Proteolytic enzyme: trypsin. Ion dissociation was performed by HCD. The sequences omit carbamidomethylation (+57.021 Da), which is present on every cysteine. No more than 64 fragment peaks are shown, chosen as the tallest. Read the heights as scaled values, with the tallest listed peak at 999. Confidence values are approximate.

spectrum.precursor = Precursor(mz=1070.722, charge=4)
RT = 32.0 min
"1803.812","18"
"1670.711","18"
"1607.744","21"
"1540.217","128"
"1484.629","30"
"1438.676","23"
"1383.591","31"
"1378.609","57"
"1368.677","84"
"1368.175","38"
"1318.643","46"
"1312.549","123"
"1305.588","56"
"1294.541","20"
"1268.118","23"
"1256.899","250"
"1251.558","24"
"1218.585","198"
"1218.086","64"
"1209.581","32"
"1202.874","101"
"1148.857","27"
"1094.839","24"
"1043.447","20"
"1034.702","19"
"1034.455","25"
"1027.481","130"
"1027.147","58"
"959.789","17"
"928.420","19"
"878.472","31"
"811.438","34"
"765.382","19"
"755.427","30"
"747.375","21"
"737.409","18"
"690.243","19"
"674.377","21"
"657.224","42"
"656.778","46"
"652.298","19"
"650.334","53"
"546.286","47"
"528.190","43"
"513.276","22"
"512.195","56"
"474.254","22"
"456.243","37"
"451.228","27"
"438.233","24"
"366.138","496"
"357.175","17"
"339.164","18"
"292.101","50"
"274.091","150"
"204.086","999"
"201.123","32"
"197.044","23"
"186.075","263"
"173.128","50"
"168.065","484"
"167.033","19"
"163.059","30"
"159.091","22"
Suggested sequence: AEIHGGSLINLTWTAPGDDYDHGTAHK with an N-glycan of about 1404 Da, composition not settled, probability 90%
Observed mass: 4278.859 Da
Peak assignments:
159.091 imm. W
168.065 ox HexNAc-2H2O
173.128 internal SL-CO
186.075 ox HexNAc-H2O
201.123 internal SL
204.086 ox HexNAc
366.138 ox HexHexNAc
451.228 b4
512.195 ox HexHexNAcFuc
513.276 y5
528.190 ox Hex2HexNAc
650.334 y6
652.298 b7
656.778 y12(2+)
747.375 b8-H2O
765.382 b8
878.472 b9
928.420 y8
1027.147 Y1(3+)
1027.481 Y1(3+) M+1
1043.447 y9
1094.839 Y2(3+)
1148.857 Y3(3+)
1202.874 Y4(3+)
1256.899 Y5(3+)
1294.541 y12-H2O
1312.549 y12
1383.591 y13
1438.676 Y0(2+)
1484.629 y14
1540.217 Y1(2+)
1670.711 y15
1803.812 Y4(2+)